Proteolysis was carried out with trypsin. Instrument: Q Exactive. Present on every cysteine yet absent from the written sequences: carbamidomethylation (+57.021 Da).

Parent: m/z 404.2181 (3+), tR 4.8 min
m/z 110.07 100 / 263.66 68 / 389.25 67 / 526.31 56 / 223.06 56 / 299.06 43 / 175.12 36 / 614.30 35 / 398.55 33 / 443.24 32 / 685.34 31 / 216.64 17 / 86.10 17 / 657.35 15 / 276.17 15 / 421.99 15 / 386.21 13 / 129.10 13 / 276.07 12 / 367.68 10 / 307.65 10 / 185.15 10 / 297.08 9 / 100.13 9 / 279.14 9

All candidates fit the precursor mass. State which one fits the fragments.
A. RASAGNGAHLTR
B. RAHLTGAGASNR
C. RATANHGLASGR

A; RASAGNGAHLTR. The b and y ions that match come to 11 for A, 1 for B and 1 for C.

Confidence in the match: 0.99
Fragment ions: [(86.10, "L/I immonium"), (110.07, "H immonium"), (175.12, "y1"), (263.66, "y4²⁺"), (276.17, "y2"), (279.14, "b6²⁺"), (307.65, "b7²⁺"), (386.21, "b4"), (389.25, "y3"), (398.55, "precursor-NH3³⁺"), (443.24, "b5"), (526.31, "y4"), (614.30, "b7"), (685.34, "b8")]